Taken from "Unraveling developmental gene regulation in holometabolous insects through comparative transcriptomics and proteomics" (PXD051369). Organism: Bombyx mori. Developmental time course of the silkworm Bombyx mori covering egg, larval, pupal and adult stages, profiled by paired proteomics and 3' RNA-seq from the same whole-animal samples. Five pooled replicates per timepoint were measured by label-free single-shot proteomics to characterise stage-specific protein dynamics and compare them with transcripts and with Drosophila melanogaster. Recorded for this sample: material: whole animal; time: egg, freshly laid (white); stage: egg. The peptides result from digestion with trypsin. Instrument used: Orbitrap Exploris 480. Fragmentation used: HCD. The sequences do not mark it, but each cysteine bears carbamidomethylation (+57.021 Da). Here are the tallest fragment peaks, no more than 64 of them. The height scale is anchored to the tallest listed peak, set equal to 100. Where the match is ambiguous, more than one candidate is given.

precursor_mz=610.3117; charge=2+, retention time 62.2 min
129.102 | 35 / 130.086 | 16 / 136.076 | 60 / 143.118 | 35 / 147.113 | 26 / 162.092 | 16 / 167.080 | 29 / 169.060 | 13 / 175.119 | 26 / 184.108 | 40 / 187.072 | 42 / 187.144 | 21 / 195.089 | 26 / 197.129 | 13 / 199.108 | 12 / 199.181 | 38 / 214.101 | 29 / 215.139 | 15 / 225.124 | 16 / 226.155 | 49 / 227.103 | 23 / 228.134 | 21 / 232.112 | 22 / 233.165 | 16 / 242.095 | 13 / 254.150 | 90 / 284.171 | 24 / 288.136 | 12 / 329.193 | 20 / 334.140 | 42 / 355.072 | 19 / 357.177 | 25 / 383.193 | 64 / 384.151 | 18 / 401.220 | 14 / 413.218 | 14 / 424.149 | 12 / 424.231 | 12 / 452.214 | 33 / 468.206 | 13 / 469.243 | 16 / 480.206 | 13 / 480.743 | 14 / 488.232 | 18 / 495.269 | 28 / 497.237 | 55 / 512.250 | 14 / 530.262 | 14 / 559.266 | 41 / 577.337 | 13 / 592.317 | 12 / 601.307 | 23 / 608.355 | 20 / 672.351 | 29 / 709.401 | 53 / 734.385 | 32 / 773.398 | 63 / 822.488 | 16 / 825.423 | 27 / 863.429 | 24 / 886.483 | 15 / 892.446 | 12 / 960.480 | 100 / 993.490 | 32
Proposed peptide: EGFITIAGM(+15.99)HK (99%)
Calculated mass: 1218.6067 Da
Bonds covered: 8 of 10
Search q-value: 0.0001
Source protein: Short-chain dehydrogenase/reductase (BmSDR1, D4Q9I1)
Location: 27-37
Neutral mass: 1218.609 Da
Assignments:
129.102,y(1)-18
130.086,y(1)-17
147.113,y(1)
169.060,b(2)-18
187.072,b(2)
284.171,y(2)
334.140,b(3)
424.231,y(4)-64
488.232,y(4)
495.269,y(5)-64
530.262,b(5)-18
559.266,y(5)
601.307,precursor-18^2
608.355,y(6)-64
672.351,y(6)
709.401,y(7)-64
773.398,y(7)
822.488,y(8)-64
886.483,y(8)